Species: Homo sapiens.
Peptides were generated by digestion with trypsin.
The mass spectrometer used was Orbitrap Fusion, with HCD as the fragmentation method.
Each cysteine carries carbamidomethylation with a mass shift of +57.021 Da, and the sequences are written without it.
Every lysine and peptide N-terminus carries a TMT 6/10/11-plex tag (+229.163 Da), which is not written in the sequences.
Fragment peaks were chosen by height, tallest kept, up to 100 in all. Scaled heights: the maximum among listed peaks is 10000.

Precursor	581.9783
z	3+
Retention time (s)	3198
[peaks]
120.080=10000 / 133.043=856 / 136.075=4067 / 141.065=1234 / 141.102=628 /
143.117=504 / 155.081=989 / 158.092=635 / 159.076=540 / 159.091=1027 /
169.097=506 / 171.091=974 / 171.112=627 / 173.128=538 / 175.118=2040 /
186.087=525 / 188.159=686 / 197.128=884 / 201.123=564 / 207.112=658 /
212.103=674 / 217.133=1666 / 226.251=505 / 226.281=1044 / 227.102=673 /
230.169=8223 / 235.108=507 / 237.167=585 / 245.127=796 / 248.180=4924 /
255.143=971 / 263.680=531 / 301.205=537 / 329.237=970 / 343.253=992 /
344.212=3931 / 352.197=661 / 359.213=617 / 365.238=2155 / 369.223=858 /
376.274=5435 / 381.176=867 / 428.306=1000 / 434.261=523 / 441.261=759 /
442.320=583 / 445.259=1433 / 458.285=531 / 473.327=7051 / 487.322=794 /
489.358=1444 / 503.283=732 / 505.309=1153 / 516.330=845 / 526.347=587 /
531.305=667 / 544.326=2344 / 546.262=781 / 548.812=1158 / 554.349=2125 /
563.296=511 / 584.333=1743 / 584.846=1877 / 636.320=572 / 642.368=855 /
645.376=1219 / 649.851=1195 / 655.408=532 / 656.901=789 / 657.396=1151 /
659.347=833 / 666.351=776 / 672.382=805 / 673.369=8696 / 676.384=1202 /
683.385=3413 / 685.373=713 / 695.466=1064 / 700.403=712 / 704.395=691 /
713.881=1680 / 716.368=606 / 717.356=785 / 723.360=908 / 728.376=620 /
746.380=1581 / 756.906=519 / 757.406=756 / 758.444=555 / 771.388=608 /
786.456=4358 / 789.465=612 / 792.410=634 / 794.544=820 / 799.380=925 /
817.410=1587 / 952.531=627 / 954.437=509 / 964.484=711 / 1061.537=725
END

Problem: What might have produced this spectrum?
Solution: NPLEPFASLEQNR (prob. 99%)

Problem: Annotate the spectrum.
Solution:
120.080 → Imm-F
158.092 → y1-NH3
175.118 → y1
230.169 → cleaved tag
344.212 → b1
441.261 → b2
526.347 → a3
546.262 → y4
554.349 → b3
659.347 → y5
683.385 → b4
728.376 → y6-H2O
746.380 → y6
817.410 → y7
964.484 → y8
1061.537 → y9